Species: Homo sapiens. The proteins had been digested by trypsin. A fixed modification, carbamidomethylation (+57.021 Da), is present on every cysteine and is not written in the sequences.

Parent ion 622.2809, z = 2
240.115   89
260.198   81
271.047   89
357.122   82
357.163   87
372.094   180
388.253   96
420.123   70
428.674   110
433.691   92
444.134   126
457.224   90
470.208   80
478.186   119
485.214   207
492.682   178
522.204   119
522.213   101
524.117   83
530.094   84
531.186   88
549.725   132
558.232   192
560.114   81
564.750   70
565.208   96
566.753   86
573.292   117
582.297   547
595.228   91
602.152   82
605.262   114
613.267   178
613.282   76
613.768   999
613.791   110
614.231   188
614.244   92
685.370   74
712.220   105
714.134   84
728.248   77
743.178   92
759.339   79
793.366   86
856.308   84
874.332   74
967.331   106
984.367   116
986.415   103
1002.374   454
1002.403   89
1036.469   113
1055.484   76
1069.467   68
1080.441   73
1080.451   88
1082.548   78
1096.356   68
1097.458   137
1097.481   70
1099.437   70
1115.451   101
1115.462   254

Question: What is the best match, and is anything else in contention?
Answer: KLY[+79.9663]Y[+79.9663]QQLK
P(correct): 99%

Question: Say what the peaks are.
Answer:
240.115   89 n/a
260.198   81 y2+
271.047   89 n/a
357.122   82 int. LY[+79.9663]
357.163   87 n/a
372.094   180 int. Y[+79.9663]Q
388.253   96 y3+
420.123   70 n/a
428.674   110 n/a
433.691   92 n/a
444.134   126 n/a
457.224   90 a3+
470.208   80 n/a
478.186   119 n/a
485.214   207 b3+
492.682   178 b6++
522.204   119 n/a
522.213   101 n/a
524.117   83 n/a
530.094   84 n/a
531.186   88 n/a
549.725   132 y7-NH3++
558.232   192 y7++
560.114   81 n/a
564.750   70 n/a
565.208   96 n/a
566.753   86 n/a
573.292   117 precursor-H3PO4++
582.297   547 n/a
595.228   91 n/a
602.152   82 n/a
605.262   114 n/a
613.267   178 n/a
613.282   76 precursor-H2O++
613.768   999 precursor-NH3++
613.791   110 n/a
614.231   188 n/a
614.244   92 n/a
685.370   74 n/a
712.220   105 n/a
714.134   84 n/a
728.248   77 b4+
743.178   92 n/a
759.339   79 y5+
793.366   86 n/a
856.308   84 b5+
874.332   74 n/a
967.331   106 b6-NH3+
984.367   116 b6+
986.415   103 n/a
1002.374   454 y6+
1002.403   89 n/a
1036.469   113 n/a
1055.484   76 n/a
1069.467   68 n/a
1080.441   73 b7-NH3+
1080.451   88 n/a
1082.548   78 n/a
1096.356   68 n/a
1097.458   137 b7+
1097.481   70 n/a
1099.437   70 n/a
1115.451   101 n/a
1115.462   254 y7+

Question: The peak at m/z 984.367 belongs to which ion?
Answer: What appears at m/z 984.367 is b6+, namely the first 6 residues (KLYYQQ), charge 1+.

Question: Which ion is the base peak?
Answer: Peak at m/z 613.768, assigned precursor-NH3++: the whole peptide after loss of ammonia.

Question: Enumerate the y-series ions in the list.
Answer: y2, y3, y5, y6 and y7.

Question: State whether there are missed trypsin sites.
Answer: No cut occurred after K1, so the count is 1.